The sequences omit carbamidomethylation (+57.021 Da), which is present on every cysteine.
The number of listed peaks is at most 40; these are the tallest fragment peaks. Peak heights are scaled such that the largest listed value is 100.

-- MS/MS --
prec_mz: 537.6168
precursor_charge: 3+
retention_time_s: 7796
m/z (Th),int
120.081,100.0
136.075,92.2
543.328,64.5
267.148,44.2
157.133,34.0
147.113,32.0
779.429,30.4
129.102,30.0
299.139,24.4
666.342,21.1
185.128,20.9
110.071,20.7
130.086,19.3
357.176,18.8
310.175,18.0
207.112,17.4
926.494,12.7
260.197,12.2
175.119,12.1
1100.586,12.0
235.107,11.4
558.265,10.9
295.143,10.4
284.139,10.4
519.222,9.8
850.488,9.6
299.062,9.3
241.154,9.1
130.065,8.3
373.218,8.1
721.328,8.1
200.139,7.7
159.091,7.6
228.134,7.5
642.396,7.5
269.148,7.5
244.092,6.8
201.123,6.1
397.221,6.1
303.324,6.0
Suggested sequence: IAYYSYAHVPWIK [high, 99%]
Mods: none
Elemental formula: C81H111N17O18
Share of listed intensity explained: 51%
Backbone bonds with an ion: 7 of 12
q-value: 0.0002
Residues the ladder does not order: I1-A2, S5-Y6, A7-H8, P10-W11
Peak assignments:
* 136.075 = immonium Y
* 543.328 = y(4)
* 157.133 = a(2)
* 147.113 = y(1)
* 129.102 = y(1)-H2O
* 185.128 = b(2)
* 110.071 = immonium H
* 130.086 = y(1)-NH3
* 207.112 = int. AY-CO
* 260.197 = y(2)
* 1100.586 = y(9)
* 235.107 = int. AY
* 284.139 = int. PW
* 850.488 = y(7)
* 159.091 = immonium W
* 642.396 = y(5)
* 397.221 = int. PWI

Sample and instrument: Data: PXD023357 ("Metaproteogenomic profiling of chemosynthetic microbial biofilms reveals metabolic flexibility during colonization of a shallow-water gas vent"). Sample conditions: organism: microbial mat metagenome (Epsilon- and Gammaproteobacteria); material: filamentous microbial biofilm; setting: shallow-water marine gas vent, about 3 m depth; extract: total protein, Laemmli buffer and urea, in-gel trypsin digest; method: label-free nanoLC-MS/MS, C18, Q Exactive HF, data-dependent acquisition. Peptides were generated by digestion with trypsin.